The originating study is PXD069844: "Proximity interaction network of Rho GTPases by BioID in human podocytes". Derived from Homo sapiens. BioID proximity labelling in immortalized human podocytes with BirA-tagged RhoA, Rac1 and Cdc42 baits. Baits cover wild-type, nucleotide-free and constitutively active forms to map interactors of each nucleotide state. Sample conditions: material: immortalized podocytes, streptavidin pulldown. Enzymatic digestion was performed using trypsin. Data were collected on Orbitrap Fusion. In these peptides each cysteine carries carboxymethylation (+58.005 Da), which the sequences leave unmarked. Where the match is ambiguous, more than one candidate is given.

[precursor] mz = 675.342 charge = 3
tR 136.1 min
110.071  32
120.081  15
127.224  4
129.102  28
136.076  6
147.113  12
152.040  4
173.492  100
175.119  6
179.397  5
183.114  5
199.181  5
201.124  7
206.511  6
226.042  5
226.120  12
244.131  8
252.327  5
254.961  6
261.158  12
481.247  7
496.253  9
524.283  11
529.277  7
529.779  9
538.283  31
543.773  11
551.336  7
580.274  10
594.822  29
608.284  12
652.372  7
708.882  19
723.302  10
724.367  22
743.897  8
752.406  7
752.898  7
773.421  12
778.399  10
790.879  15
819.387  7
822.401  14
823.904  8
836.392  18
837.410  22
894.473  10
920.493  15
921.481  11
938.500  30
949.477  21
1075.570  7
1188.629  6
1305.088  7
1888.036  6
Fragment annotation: 110.071 -> imm H; 129.102 -> y(1)-H2O; 147.113 -> y(1); 244.131 -> y(2)-NH3; 261.158 -> y(2); 496.253 -> b(4); 529.277 -> b(9)-H2O++; 529.779 -> b(9)-NH3++; 538.283 -> b(9)++; 543.773 -> y(9)++; 594.822 -> b(10)++; 608.284 -> y(5); 708.882 -> b(12)++; 723.302 -> y(6); 724.367 -> b(6); 743.897 -> b(13)-NH3++; 752.406 -> b(13)++; 822.401 -> y(14)++; 823.904 -> b(14)-H2O++; 836.392 -> y(7); 920.493 -> b(8)-H2O; 921.481 -> b(8)-NH3; 938.500 -> b(8); 949.477 -> y(8); 1075.570 -> b(9); 1188.629 -> b(10)
Proposed peptides: {"[Gln->pyro-Glu]-QRLDIDLTHLIDSCVNK": "99%"}
Modified residues: cyclisation to pyroglutamate on the N-terminus; Theoretical neutral mass: 2023.0044 Da; Share of listed intensity explained: 55%; Bonds covered: 11 of 16; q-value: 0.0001; Protein match: Protein diaphanous homolog 2 (DIAPH2, O60879); Location: 471-487; Neutral mass: 2023.004 Da; Residues the ladder does not order: Q1-L3, I5-D6, L7-T8, C14-V15